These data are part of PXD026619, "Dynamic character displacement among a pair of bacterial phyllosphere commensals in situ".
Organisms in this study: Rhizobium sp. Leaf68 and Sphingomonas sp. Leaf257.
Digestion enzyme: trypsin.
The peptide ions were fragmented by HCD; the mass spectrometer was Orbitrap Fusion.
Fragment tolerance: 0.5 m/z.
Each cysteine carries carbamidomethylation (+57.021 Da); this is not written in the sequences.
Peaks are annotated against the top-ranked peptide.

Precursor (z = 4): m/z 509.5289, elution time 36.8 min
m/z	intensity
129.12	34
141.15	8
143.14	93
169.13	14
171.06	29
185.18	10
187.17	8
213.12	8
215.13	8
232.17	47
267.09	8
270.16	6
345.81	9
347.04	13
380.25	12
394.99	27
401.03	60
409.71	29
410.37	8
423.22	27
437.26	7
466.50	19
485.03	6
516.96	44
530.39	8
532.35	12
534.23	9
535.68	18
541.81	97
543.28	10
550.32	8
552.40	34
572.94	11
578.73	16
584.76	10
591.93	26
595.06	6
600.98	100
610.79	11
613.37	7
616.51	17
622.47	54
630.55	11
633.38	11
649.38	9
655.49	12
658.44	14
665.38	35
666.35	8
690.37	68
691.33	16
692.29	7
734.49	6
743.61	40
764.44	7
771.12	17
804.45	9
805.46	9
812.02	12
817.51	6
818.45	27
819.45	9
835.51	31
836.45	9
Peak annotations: 232.17 y2 +GR, 347.04 y3 +D, 633.38 y6 +TGK, 690.37 y7 +G, 345.81 y7++, 818.45 y8 +K, 516.96 y10++ +TI, 552.40 y11++ +A, 600.98 y12++ +P, 401.03 y12+++, 658.44 y13++ +D, 743.61 y15++ +GL, 812.02 y16++ +H, 541.81 y16+++, 622.47 y18+++ +LE, 171.06 b2 +AV, 550.32 b5 +LEH, 835.51 b8 +GLD, 215.13 y2-NH3, 734.49 y15-H2O++, 817.51 b8-H2O, 143.14 a2, 532.35 y5 or b5-H2O, 691.33 y7 isotope, 819.45 y8 isotope, 836.45 b8 isotope
Possible identities:
- AVLEHGLDPATIKGTGKDGR [firm, 99%]
PTMs: none
Elemental formula: C87H147N27O29
Intensity explained: 63%
Cleavages seen: 12 of 19
Residues the ladder does not order: A1-V2, L3-E4, G6-L7, T11-I12, T15-K17, G19-R20